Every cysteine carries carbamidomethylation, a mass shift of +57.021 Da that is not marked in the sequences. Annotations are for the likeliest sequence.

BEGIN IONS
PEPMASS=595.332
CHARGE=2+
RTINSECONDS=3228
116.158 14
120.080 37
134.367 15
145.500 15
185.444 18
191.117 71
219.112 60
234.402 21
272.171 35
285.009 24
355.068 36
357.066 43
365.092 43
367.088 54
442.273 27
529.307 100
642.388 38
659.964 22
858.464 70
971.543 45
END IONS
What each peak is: y2 = 272.171, y4 = 442.273, y5 = 529.307, y6 = 642.388, y8 = 858.464, y9 = 971.543, b2 = 219.112, a2 = 191.117, imm F = 120.080
Candidate: AFLDTLSGLPR
Posterior probability: 0.99
Also possible: none
Mods: none
Calculated monoisotopic mass: 1188.6503 Da
Intensity explained: 61%
Bonds covered: 6 of 10
Residues the ladder does not order: A1-F2, D4-T5, G8-L9, P10-R11

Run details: Enzymatic digestion was performed using trypsin. The instrument in this experiment was Orbitrap Fusion Lumos; ions were fragmented by HCD.